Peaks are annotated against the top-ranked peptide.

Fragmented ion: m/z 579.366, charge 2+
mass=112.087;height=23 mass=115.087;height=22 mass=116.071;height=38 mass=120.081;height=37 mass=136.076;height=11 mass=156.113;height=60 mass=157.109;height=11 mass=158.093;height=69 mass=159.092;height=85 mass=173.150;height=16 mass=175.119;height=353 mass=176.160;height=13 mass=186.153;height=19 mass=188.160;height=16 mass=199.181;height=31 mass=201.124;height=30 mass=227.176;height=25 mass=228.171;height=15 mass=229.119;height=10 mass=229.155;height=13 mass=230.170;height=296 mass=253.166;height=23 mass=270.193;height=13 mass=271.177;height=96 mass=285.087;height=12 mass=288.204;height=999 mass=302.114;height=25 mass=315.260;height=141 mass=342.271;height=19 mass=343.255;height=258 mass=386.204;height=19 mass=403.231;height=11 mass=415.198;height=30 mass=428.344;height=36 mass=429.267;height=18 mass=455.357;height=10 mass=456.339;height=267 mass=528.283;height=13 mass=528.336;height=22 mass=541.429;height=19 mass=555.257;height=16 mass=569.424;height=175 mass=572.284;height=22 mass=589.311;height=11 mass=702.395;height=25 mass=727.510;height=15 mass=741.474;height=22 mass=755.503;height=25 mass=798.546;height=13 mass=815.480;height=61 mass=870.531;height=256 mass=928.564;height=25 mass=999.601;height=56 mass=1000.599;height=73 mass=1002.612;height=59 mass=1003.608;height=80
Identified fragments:
- y1 +R, 175.119
- y2 +I, 288.204
- y3 +D, 403.231
- y4 +W, 589.311
- y5 +I, 702.395
- y6 +I, 815.480
- b1 +[TMT6plex]-I, 343.255
- b2 +I, 456.339
- b3 +I, 569.424
- b4 +W, 755.503
- b5 +D, 870.531
- y1-H2O, 157.109
- y1-NH3, 158.093
- y2-H2O, 270.193
- y2-NH3, 271.177
- y3-NH3, 386.204
- y4-NH3, 572.284
- a1, 315.260
- a2, 428.344
- a3, 541.429
- a4, 727.510
- int II-CO, 199.181
- int DI-CO, 201.124
- int II, 227.176
- int DI, 229.119
- int WD, 302.114
- int IWD, 415.198
- int IIWD, 528.283
- imm. R-NH3, 112.087
- imm. W, 159.092
- whole tag, 230.170
Peptide: [TMT6plex]-IIIWDIR
Assignment confidence: 70%
Could also be: [TMT6plex]-ILIWDIR (confidence 30%)
The sequence fits with Ile and with Leu.

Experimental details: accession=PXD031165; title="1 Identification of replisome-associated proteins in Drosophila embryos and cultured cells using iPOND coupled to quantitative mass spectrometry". The analysed material came from Drosophila melanogaster. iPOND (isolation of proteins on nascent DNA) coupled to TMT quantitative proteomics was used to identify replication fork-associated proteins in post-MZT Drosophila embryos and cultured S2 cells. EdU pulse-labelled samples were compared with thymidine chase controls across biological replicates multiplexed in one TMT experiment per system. Sample conditions: extract: iPOND streptavidin pull-down of EdU-labelled nascent chromatin; multiplexed conditions: EdU pulse and thymidine chase replicates. Enzyme used for proteolysis: trypsin. The technique used to fragment the peptides was HCD.